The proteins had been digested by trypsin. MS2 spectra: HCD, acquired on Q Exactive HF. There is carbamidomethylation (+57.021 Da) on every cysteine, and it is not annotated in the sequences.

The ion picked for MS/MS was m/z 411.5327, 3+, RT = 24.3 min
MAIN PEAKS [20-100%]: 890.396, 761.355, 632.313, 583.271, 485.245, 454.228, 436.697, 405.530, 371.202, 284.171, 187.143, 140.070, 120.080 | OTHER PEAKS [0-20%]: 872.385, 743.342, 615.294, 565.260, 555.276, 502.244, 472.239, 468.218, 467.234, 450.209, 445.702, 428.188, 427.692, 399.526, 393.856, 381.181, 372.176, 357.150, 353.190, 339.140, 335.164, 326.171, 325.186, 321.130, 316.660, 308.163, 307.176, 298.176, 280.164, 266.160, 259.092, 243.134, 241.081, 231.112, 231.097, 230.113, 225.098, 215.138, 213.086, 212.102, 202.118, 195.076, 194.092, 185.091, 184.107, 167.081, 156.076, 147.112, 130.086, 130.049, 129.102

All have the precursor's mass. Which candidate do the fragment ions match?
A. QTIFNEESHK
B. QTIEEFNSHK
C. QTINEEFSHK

Chosen: B (QTIEEFNSHK). Per candidate, the matched b and y ions number 9 for A, 13 for B and 7 for C.

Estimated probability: 99%
Peaks accounted for: 147.112 y1, 284.171 y2, 371.202 y3, 485.245 y4, 632.313 y5, 316.660 y5²⁺, 761.355 y6, 381.181 y6²⁺, 890.396 y7, 445.702 y7²⁺, 502.244 y8²⁺, 335.164 y8³⁺, 230.113 b2, 472.239 b4, 129.102 y1-H2O, 130.086 y1-NH3, 266.160 y2-H2O, 353.190 y3-H2O, 467.234 y4-H2O, 468.218 y4-NH3, 743.342 y6-H2O, 372.176 y6-H2O²⁺, 872.385 y7-H2O, 436.697 y7-H2O²⁺, 212.102 b2-H2O, 213.086 b2-NH3, 325.186 b3-H2O, 326.171 b3-NH3, 454.228 b4-H2O, 583.271 b5-H2O, 202.118 a2, 405.530 precursor-H2O³⁺, 187.143 TI-CO internal, 215.138 TI internal, 225.098 SH internal, 231.097 EE-CO internal, 241.081 EE-H2O internal, 243.134 IE internal, 259.092 EE internal, 321.130 NSH-H2O internal, 339.140 NSH internal, 120.080 Imm-F